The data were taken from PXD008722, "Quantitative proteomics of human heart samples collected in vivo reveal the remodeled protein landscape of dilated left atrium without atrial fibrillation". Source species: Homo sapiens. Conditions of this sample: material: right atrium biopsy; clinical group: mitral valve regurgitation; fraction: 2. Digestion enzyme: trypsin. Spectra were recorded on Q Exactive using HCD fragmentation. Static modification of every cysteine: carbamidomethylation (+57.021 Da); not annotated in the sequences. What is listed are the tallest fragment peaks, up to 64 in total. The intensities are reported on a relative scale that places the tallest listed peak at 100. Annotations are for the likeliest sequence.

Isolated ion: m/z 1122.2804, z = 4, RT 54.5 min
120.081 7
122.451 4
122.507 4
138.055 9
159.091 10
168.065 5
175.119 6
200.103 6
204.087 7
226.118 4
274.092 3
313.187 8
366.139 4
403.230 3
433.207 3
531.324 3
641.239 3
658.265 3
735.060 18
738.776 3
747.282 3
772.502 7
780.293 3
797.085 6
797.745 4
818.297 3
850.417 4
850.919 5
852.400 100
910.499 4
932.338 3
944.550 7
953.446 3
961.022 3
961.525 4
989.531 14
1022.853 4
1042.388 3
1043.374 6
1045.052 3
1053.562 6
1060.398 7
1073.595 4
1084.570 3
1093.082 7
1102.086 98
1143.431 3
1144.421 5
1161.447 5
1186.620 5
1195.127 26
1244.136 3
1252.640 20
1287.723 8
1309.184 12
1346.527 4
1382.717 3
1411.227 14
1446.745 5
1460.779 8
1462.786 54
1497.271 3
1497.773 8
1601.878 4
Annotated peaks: y1 175.119 | y3 403.230 | y4 531.324 | y6 772.502 | y8 944.550 | y9 1073.595 | y11 1287.723 | y14 1601.878 | y16^2 910.499 | y17^2 961.022 | y18^2 989.531 | y19^2 1053.562 | y20^2 1102.086 | y20^3 735.060 | y21^2 1195.127 | y21^3 797.085 | y22^2 1252.640 | y23^2 1309.184 | y24^2 1382.717 | y25^2 1411.227 | y26^2 1446.745 | y27^2 1497.271 | b2 200.103 | b3 313.187 | b6 658.265 | b7 818.297 | b8 932.338 | b9 1060.398 | b10 1161.447 | b12 1346.527 | y19-NH3^2 1045.052 | y20-H2O^2 1093.082 | y21-NH3^2 1186.620 | y22-NH3^2 1244.136 | b6-NH3 641.239 | b9-H2O 1042.388 | b9-NH3 1043.374 | b10-H2O 1143.431 | b10-NH3 1144.421 | internal PQ 226.118 | internal GFLD 433.207 | Imm-F 120.081 | Imm-W 159.091 | y17^2+i 961.525 | y27^2+i 1497.773
Match: QAIDDDCNQTGQM(+15.99)TAGFLDWPQGTFASQVTLEGDKLKVER
Confidence: very strong, 99%
Mods: oxidation on M13
Calculated monoisotopic mass: 4485.0853 Da
Bonds covered: 28 of 39
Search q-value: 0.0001
Residues the ladder does not order: Q1-A2, G11-Q12, F25-A26, S27-V29, T30-L31, G33-D34, K35-L36, V38-E39